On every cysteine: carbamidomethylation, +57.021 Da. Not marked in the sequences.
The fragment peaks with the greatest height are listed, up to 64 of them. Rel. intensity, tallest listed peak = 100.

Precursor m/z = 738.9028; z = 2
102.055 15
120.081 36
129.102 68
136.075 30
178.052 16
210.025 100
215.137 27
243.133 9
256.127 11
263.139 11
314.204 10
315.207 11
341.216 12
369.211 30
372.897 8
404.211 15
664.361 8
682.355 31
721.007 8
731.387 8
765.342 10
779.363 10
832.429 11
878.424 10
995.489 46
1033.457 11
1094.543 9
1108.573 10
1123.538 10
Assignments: 731.387 [y7], 832.429 [y8 +T], 995.489 [y9 +Y], 1108.573 [y10 +I], 682.355 [y13++ +PGT], 369.211 [b4], 129.102 [y1-H2O], 341.216 [a4], 256.127 [int PGT], 102.055 [E immonium], 136.075 [Y immonium]
Best candidate: LPGTIYTAAAEIEK (prob. 90%)
Modifications: none
Calculated monoisotopic mass: 1475.7872 Da
Explained intensity: 46%
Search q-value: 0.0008
Source protein: Hydroxysteroid dehydrogenase-like protein 2 (dhs-18, Q18639)
Organism: Caenorhabditis elegans
Precursor neutral mass: 1475.791 Da
Order taken from the database: P2-T4, A8-K14

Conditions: The sample originates from Caenorhabditis elegans. Recorded for this sample: material: whole worms; extract: tryptic digest of worm lysate. Protein digestion was performed with trypsin. Instrument of acquisition: Q Exactive.